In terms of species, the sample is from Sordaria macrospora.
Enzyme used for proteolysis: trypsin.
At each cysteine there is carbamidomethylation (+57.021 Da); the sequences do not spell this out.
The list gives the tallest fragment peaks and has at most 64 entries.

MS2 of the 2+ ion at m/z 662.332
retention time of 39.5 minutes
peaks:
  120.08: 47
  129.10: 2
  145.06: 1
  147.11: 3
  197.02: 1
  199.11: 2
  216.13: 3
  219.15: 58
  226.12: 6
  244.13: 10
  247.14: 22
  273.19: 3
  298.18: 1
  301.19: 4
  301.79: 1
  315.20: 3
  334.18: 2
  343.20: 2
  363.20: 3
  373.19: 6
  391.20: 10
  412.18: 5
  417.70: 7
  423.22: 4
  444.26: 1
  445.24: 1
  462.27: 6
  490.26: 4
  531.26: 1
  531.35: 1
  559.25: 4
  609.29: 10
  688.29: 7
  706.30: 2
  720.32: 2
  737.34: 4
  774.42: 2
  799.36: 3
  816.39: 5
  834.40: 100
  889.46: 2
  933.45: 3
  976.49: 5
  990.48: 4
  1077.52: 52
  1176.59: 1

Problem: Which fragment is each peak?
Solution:
120.08	F immonium
129.10	y1-H2O
145.06	internal-SG
147.11	y1
219.15	a2
226.12	internal-PQ
244.13	internal-VSG
247.14	b2
334.18	b3
343.20	internal-VSGV
363.20	a4
373.19	b4-H2O
391.20	b4
412.18	internal-PQGE
417.70	y7^2
423.22	y3
462.27	a5
490.26	b5
559.25	internal-PQGEF
609.29	y5
688.29	internal-PQGEFE
720.32	y6-NH3
737.34	y6
816.39	y7-H2O
834.40	y7
990.48	y9
1077.52	y10
1176.59	y11

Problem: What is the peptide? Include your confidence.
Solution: FVSGVPQGEFEK
P(correct): 0.99

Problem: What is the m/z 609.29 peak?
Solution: Ion: y5. m/z: 609.29. Corresponds to the last 5 residues (GEFEK), charge 1+.

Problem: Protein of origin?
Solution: 3,2-trans-enoyl-CoA isomerase (SMACR_06710, A0A8S8ZPV2), residues 303 to 314.

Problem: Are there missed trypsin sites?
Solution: Zero missed sites.

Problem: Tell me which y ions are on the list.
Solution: y1, y3, y5, y6, y7, y9, y10 and y11.